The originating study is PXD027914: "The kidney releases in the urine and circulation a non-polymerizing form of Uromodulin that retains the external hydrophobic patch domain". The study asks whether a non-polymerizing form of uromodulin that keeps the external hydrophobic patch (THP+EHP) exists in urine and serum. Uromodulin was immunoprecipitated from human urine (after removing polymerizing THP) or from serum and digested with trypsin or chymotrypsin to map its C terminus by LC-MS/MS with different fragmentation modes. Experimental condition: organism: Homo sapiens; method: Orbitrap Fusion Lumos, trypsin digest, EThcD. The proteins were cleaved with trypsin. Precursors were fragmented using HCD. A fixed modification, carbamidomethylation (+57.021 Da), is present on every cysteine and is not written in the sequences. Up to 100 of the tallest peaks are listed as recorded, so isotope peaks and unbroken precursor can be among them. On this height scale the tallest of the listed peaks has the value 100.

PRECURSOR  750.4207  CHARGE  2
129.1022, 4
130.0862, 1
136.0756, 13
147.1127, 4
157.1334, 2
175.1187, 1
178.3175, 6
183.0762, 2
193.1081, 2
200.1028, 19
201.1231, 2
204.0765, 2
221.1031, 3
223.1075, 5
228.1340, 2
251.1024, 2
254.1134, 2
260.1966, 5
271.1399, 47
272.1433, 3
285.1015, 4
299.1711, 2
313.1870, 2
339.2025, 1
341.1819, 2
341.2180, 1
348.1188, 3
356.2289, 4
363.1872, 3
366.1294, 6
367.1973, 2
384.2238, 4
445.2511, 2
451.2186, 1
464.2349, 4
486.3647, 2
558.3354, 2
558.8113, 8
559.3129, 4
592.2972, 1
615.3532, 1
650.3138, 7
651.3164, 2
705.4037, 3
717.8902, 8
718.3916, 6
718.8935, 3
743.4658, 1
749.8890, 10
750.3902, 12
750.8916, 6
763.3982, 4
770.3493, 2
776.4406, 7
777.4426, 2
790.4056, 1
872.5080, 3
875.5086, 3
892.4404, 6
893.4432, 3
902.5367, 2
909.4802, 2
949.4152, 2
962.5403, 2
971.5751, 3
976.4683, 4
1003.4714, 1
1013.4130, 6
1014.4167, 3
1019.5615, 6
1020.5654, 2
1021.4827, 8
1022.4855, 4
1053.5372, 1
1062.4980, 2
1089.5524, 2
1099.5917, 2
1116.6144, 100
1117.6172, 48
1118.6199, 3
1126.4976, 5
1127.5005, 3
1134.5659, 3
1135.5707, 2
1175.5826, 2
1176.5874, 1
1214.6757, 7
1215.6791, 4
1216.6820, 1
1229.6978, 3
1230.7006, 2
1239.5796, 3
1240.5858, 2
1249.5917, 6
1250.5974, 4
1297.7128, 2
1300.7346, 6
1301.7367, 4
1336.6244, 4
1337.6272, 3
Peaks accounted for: y1 = 175.1187 | y4 = 445.2511 | y5 = 558.3354 | y6 = 705.4037 | y7 = 776.4406 | y8 = 875.5086 | y9 = 962.5403 | y10 = 1019.5615 | y11 = 1116.6144 | y11^2 = 558.8113 | y12 = 1229.6978 | y12^2 = 615.3532 | y13 = 1300.7346 | b2 = 200.1028 | b3 = 271.1399 | b4 = 384.2238 | y11-17 = 1099.5917 | b2-17 = 183.0762 | b3-17 = 254.1134 | b4-17 = 367.1973 | a4 = 356.2289 | int QAL = 313.1870 | int ALPG = 339.2025 | int PGSV = 341.1819 | b3 isotope = 272.1433 | y11^2 isotope = 559.3129 | y7 isotope = 777.4426 | y10 isotope = 1020.5654 | y11 isotope = 1117.6172 | y11 2nd isotope = 1118.6199 | y12 isotope = 1230.7006 | y13 isotope = 1301.7367
Sequence: AQALPGSVAFLQAAR
Posterior probability: 99%
Mods: none | Calculated mass: 1498.8256 Da | Error: +0.8 ppm | Matched intensity: 55% | Observed mass: 1498.827 Da
Probably mixed in: HM[+15.9949]GWVEAADLIIK (2+), giving y1 = 147.1127 | y2 = 260.1966 | b2 = 285.1015 | y4 = 486.3647 | y7 = 743.4658 | y8 = 872.5080 | y9 = 971.5751 | b9 = 1013.4130 | b10 = 1126.4976 | y11 = 1214.6757 | b11 = 1239.5796